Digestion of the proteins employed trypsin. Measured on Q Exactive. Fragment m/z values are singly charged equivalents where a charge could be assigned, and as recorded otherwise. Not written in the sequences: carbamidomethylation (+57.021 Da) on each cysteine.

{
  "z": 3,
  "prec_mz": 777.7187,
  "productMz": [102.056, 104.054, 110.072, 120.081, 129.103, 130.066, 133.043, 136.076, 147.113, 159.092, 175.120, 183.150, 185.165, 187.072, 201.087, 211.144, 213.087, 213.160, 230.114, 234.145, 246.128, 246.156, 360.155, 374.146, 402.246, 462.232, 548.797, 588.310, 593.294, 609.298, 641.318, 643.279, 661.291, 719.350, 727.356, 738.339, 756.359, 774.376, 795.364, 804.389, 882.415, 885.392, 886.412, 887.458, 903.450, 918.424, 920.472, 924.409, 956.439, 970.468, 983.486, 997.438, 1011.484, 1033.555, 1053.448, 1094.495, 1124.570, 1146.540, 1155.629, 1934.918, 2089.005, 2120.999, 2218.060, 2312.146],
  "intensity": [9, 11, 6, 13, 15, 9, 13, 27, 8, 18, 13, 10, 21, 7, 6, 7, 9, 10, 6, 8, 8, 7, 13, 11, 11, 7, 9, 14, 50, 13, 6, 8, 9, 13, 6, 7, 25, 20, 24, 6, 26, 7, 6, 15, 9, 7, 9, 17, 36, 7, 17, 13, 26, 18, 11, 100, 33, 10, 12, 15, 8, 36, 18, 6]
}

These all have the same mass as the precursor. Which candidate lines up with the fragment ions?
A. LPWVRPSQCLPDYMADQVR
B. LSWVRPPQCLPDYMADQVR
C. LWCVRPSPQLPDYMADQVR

Choose A, LPWVRPSQCLPDYMADQVR.

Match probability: 99%
Annotated peaks:
immonium M: 104.054
immonium C(cam): 133.043
immonium Y: 136.076
immonium W: 159.092
y_1: 175.120
a_2: 183.150
AD internal: 187.072
b_2: 211.144
PD internal: 213.087
y_3: 402.246
y_5: 588.310
y_6: 719.350
y_7: 882.415
y_15(2+): 918.424
b_16-18(2+): 956.439
y_8: 997.438
y_9: 1094.495
b_9: 1124.570
y_16: 1934.918
y_17: 2120.999
y_18: 2218.060